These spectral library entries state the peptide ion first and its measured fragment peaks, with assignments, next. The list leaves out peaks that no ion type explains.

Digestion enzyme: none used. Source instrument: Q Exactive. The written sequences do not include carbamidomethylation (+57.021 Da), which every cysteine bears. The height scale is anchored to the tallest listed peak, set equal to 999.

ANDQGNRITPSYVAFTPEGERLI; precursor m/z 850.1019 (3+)
157.097  22 <internal-PS-CO>
167.082  34 <internal-PS-H2O>
185.092  23 <internal-PS>
199.108  39 <internal-TP>
227.102  29 <internal-PE>
284.124  32 <internal-PEG>
320.160  30 <internal-AFT>
330.145  42 <internal-PSY-H2O>
348.155  39 <internal-PSY>
401.287  23 <y3>
407.228  123 <y7^2>
419.228  36 <internal-VAFT>
457.751  48 <y8^2>
569.272  40 <b11-NH3^2>
587.352  201 <y5>
650.309  113 <b12-H2O^2>
659.309  141 <b12^2>
708.847  102 <b13^2>
716.394  80 <y6>
756.335  33 <b7>
813.447  999 <y7>
869.421  87 <b8>
914.495  348 <y8>
953.454  33 <b9-NH3>
970.469  245 <b9>
1043.550  37 <y9-H2O>
1061.562  350 <y9>
1132.603  277 <y10>
1154.552  73 <b11>
1231.666  85 <y11>
1289.623  114 <a12>
1317.619  135 <b12>
1487.732  42 <b14>
1735.848  43 <b16>
Confidence in the match: 0.99